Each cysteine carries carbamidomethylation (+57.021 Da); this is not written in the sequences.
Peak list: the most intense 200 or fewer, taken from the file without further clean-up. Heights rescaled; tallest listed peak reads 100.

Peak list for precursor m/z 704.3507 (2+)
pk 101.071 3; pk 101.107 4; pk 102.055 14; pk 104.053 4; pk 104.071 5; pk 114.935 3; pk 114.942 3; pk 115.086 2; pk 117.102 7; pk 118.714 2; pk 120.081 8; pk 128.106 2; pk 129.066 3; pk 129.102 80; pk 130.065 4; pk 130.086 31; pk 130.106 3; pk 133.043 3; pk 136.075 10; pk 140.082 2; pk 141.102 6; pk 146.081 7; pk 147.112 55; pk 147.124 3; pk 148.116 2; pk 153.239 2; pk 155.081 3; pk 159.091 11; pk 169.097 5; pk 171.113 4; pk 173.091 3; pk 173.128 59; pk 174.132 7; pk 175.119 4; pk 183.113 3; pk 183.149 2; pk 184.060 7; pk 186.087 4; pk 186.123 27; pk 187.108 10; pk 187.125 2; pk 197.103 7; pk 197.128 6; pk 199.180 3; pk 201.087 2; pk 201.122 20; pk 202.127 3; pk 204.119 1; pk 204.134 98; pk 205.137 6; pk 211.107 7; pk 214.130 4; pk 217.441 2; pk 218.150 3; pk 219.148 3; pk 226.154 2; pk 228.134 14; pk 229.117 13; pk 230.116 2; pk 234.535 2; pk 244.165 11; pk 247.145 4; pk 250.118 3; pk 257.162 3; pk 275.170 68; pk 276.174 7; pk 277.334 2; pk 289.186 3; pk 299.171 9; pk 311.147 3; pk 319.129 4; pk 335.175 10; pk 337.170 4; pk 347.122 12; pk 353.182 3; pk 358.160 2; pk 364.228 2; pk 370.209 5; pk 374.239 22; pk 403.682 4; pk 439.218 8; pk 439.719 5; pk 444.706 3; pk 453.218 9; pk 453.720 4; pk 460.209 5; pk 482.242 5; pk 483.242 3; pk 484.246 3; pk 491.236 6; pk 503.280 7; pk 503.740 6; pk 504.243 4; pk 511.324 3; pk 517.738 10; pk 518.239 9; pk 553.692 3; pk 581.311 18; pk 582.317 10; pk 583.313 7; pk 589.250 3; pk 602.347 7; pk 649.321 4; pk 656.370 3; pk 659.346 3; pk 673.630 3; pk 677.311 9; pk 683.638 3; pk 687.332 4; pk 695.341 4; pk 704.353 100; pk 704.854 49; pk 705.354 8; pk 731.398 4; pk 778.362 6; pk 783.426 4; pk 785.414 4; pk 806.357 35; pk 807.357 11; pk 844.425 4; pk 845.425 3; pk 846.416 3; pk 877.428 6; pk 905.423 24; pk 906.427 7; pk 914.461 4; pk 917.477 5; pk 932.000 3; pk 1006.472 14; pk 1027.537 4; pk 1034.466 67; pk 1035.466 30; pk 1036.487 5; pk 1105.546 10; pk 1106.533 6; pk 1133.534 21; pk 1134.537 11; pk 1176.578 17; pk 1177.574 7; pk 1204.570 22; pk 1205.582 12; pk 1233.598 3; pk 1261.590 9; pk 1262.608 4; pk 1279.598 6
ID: GRNYWEVEVAGK
Match confidence: near certain
Calculated monoisotopic mass: 1406.6943 Da
Matched intensity: 73%
Cleavages seen: 9 of 11
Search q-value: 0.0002
Observed mass: 1406.687 Da
Order not shown by the fragments: G1-R2, N3-Y4
Explained peaks:
101.071,internal AG-CO
101.107,immonium K
102.055,immonium E
129.066,internal AG
129.102,y1-H2O
130.086,y1-NH3
130.106,y1-H2O M+1
136.075,immonium Y
147.112,y1
148.116,y1 M+1
159.091,immonium W
171.113,internal VA
186.123,y2-H2O
187.108,y2-NH3
187.125,y2-H2O M+1
197.103,b2-NH3
201.122,internal EV-CO
202.127,internal EV-CO M+1
204.134,y2
205.137,y2 M+1
211.107,internal EV-H2O
214.130,b2
228.134,internal VAG
229.117,internal EV
257.162,y3-H2O
275.170,y3
276.174,y3 M+1
311.147,b3-NH3
358.160,internal EVE
374.239,y4
403.682,b6^2+
444.706,b7-NH3^2+
453.218,b7^2+
453.720,b7^2+ M+1
491.236,b4
503.280,y5
517.738,b8^2+
518.239,b8^2+ M+1
602.347,y6
649.321,a5
677.311,b5
695.341,precursor-H2O^2+
704.353,precursor^2+
704.854,precursor^2+ M+1
705.354,precursor^2+ M+2
731.398,y7
778.362,a6
806.357,b6
807.357,b6 M+1
877.428,a7
905.423,b7
906.427,b7 M+1
917.477,y8
1006.472,a8
1034.466,b8
1035.466,b8 M+1
1105.546,a9
1133.534,b9
1134.537,b9 M+1
1176.578,y10-H2O
1177.574,y10-H2O M+1
1204.570,b10
1205.582,b10 M+1
1233.598,a11
1261.590,b11

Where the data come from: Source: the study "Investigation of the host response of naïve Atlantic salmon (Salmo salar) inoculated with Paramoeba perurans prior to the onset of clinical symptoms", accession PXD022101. The sample derives from Salmo salar. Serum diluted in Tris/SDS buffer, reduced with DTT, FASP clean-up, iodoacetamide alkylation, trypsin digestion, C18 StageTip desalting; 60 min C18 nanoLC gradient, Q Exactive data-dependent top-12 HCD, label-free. Sample conditions: material: blood serum. Digestion enzyme: trypsin. Precursors were fragmented using HCD; instrument: Q Exactive.